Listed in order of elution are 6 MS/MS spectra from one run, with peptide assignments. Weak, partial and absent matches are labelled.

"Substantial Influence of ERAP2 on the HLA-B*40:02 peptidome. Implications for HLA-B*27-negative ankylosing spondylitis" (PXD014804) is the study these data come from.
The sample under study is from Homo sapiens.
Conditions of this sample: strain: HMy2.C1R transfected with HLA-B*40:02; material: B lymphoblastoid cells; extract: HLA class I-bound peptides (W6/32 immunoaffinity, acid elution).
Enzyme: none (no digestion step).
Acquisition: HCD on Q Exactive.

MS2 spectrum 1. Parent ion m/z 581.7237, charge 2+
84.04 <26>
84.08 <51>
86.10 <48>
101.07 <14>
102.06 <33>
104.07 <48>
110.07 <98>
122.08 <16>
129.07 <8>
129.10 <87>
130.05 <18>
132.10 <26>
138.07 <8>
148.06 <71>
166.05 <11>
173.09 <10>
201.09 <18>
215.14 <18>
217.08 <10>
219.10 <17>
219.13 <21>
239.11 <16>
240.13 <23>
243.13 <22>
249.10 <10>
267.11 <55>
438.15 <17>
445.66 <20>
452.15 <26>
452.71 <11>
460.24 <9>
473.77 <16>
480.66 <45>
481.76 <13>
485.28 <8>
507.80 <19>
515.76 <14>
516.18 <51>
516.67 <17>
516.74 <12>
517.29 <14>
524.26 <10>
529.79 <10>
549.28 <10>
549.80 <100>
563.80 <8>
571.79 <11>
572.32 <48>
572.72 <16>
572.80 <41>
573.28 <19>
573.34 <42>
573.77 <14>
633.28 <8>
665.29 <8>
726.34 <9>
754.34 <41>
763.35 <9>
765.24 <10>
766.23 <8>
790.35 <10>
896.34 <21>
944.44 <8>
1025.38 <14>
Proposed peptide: no reliable match

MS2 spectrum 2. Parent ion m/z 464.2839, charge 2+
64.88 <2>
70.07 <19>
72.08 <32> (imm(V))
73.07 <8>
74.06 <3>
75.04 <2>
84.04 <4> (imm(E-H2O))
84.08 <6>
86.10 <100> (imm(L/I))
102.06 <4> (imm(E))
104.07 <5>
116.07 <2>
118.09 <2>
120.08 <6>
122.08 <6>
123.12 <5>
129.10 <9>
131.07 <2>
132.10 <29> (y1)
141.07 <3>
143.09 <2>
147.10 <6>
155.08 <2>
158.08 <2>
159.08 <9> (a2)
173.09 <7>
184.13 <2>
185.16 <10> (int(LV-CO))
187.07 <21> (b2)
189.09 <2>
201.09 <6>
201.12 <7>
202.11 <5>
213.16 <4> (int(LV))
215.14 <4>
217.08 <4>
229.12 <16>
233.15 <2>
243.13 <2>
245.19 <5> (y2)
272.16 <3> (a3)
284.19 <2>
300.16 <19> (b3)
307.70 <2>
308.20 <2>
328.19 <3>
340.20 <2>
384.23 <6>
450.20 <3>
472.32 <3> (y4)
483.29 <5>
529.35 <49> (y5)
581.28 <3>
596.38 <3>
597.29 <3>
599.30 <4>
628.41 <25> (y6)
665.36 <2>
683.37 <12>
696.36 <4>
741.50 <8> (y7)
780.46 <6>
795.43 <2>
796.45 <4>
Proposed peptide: GELVGARLI
Assignment confidence: 95%
Bonds covered: 6 of 8
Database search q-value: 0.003
Protein match: Nucleolar protein 58 (NOP58, Q9Y2X3)
Residues: 291-299
Protein's organism: Homo sapiens
Order taken from the database: G1-E2, A6-R7

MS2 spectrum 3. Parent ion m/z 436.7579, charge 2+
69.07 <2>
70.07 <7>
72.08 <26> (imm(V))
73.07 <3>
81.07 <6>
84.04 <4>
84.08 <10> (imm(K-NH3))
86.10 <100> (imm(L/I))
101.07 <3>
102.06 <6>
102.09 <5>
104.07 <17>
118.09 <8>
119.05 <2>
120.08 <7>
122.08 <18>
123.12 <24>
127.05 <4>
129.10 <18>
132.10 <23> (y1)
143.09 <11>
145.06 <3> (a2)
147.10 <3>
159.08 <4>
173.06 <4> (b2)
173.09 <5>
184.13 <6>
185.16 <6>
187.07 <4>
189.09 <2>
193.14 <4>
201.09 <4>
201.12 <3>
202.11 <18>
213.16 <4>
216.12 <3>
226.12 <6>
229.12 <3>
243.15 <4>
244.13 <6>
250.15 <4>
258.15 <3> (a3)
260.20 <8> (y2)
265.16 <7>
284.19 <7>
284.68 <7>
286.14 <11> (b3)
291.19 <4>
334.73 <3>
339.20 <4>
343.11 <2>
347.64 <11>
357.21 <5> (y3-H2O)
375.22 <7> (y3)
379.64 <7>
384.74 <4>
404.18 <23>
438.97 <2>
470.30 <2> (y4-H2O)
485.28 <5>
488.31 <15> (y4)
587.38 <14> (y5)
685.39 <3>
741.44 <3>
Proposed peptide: GDIVLDKL
Assignment confidence: 95%
Bonds covered: 6 of 7
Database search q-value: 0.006
Protein match: AFG2-interacting ribosome maturation factor (AIRIM, Q9NX04)
Residues: 81-88
Protein's organism: Homo sapiens
Order taken from the database: G1-D2

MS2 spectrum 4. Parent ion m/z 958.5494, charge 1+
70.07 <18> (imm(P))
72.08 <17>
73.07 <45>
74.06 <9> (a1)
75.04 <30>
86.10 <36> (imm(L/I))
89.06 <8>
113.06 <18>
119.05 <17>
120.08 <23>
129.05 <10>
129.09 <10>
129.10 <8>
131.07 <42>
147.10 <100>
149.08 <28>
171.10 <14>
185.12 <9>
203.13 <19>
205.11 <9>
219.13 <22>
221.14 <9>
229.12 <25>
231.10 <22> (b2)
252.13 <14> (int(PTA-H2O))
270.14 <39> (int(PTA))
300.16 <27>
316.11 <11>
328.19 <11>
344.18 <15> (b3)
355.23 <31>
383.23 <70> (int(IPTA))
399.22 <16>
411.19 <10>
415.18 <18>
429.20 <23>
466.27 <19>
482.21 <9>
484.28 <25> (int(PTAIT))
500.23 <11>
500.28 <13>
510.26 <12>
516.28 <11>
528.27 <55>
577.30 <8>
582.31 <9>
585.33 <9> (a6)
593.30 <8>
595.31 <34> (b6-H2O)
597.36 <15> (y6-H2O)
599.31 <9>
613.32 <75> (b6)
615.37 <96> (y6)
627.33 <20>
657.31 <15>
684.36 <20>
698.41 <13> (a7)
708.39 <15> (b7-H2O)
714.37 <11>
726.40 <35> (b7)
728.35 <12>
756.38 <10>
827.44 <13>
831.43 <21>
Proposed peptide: TEIPTAITI
Assignment confidence: 95%
Bonds covered: 4 of 8
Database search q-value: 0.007
Protein match: Inositol 1,4,5-trisphosphate-gated calcium channel ITPR3 (ITPR3, Q14573)
Residues: 804-812
Protein's organism: Homo sapiens
Order taken from the database: T1-E2, P4-A6, T8-I9

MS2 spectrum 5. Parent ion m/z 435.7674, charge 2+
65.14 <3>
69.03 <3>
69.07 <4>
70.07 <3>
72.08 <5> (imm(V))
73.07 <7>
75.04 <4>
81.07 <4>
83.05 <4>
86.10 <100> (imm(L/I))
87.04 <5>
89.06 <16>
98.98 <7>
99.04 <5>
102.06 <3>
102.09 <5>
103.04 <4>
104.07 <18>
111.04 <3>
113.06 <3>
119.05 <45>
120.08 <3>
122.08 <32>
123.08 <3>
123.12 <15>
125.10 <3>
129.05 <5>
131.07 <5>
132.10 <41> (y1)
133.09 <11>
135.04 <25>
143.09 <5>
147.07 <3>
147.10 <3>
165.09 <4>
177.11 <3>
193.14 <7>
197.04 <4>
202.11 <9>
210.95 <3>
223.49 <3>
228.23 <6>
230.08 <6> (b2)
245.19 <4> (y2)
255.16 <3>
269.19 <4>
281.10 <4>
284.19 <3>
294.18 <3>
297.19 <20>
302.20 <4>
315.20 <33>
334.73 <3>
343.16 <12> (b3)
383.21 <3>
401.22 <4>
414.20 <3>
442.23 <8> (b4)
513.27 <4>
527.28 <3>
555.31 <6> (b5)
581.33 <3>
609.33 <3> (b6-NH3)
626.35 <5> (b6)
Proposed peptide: NDIVLAIL
Assignment confidence: 85%
Other contenders: VENVALLL, 5%
More than one sequence is compatible with the scan.
Bonds covered: 6 of 7
Order taken from the database: N1-D2

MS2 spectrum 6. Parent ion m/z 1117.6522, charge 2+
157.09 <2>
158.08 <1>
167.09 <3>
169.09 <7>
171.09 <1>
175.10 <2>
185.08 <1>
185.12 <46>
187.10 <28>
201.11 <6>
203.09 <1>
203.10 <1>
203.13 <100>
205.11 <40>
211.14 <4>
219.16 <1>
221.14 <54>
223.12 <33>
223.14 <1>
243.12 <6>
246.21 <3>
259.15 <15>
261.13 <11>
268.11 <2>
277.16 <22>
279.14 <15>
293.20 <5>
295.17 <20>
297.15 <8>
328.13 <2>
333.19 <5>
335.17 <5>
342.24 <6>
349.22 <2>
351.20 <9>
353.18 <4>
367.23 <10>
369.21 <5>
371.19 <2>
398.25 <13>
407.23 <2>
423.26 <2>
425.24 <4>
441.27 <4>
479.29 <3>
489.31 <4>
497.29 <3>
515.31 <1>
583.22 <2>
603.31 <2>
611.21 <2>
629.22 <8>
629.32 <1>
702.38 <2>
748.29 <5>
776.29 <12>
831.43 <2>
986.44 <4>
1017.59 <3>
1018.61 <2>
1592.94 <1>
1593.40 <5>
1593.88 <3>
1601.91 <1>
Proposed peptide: unassigned